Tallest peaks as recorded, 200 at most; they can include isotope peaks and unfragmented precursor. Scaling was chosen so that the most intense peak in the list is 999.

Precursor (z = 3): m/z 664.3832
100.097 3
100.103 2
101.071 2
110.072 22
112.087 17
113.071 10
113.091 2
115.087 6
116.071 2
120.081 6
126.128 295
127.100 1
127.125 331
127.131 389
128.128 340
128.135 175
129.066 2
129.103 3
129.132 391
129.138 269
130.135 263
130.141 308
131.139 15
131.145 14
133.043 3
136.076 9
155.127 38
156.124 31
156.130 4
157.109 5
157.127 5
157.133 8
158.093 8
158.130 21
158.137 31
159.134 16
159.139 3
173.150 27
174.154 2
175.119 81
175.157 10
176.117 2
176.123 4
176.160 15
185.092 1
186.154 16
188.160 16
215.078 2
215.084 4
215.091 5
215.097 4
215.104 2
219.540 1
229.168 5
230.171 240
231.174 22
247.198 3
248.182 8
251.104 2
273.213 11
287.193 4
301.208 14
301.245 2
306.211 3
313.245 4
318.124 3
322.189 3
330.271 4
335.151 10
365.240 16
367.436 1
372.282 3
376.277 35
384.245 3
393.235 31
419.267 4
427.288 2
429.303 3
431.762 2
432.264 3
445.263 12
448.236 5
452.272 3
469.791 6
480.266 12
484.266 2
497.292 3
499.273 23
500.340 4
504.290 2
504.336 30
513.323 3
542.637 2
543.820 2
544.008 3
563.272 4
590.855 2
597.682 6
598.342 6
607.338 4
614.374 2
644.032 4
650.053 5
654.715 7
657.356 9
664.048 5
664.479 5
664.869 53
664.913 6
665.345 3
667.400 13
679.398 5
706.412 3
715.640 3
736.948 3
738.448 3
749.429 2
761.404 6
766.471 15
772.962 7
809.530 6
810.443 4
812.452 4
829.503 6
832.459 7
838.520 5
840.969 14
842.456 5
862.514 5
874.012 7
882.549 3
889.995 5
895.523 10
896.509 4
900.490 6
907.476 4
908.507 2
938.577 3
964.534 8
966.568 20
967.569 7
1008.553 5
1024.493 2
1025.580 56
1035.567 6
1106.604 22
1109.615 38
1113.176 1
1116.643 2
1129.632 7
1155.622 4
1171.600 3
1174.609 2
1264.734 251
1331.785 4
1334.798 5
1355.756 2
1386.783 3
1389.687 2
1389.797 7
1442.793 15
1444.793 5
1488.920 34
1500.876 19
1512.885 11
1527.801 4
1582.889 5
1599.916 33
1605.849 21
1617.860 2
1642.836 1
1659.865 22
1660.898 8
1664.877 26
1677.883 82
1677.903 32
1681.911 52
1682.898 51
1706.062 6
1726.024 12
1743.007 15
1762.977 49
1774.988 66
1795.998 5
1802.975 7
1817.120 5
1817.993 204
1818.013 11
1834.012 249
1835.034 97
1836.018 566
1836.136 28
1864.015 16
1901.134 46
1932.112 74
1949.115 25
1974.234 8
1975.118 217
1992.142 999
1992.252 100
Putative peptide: (tmt)-YSK(tmt)EYGK(tmt)LC(cam)R, highly likely
Modified residues: a TMT 6/10/11-plex tag on the N-terminus, a TMT 6/10/11-plex tag on K3, a TMT 6/10/11-plex tag on K7 and carbamidomethylation on C9
Chemical formula: C81[13C]12H150N19[15N]3O23S
Theoretical neutral mass: 1990.1279 Da
Intensity explained: 44%
Protein: IST1 homolog (IST1, P53990)
Residues: 128-137
Taxon: Homo sapiens
Observed mass: 1990.128 Da
Order taken from the database: G6-K7
Assigned peaks: 129.13 tag reporter, 127.13 tag reporter, 128.13 tag reporter, 127.13 tag reporter, 130.14 tag reporter, 126.13 tag reporter, 129.14 tag reporter, 130.14 tag reporter, 230.17 tag ion, 128.14 tag reporter, 175.12 y1, 1025.58 y6, 393.24 b1, 231.17 tag ion isotope, 966.57 b4, 112.09 R-17 immonium, 365.24 a1, 131.14 tag reporter, 131.15 tag reporter, 480.27 b2, 335.15 y2, 136.08 Y immonium, 158.09 y1-17, 967.57 b4 isotope, 1129.63 b5, 809.53 a3, 1008.55 y6-17, 448.24 y3, 157.11 y1-18, 862.51 y5, 419.27 b3^2, 176.12 y1 isotope, 938.58 a4, 133.04 C(cam) immonium, 318.12 y2-17, 452.27 a2, 431.76 y5^2, 113.09 R-17 immonium isotope

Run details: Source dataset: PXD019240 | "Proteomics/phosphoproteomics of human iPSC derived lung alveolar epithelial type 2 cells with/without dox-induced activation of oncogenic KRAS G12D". The biological source of the sample is Homo sapiens. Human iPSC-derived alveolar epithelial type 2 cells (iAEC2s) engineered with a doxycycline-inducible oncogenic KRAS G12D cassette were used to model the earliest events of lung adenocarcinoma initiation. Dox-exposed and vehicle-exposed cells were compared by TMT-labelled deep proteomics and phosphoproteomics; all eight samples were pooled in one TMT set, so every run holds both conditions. Recorded for this sample: strain: iPSC line with NKX2-1 GFP and SFTPC tdTomato reporters; material: iPSC-derived alveolar epithelial type 2 cells; genotype: doxycycline-inducible KRAS G12D in AAVS1; extract: whole proteome; tmt mix: doxycycline vs vehicle. The peptides come from proteins digested with trypsin. For these measurements the instrument was Q Exactive HF-X. Where isotope peaks gave a fragment's charge, it was converted to its singly charged m/z.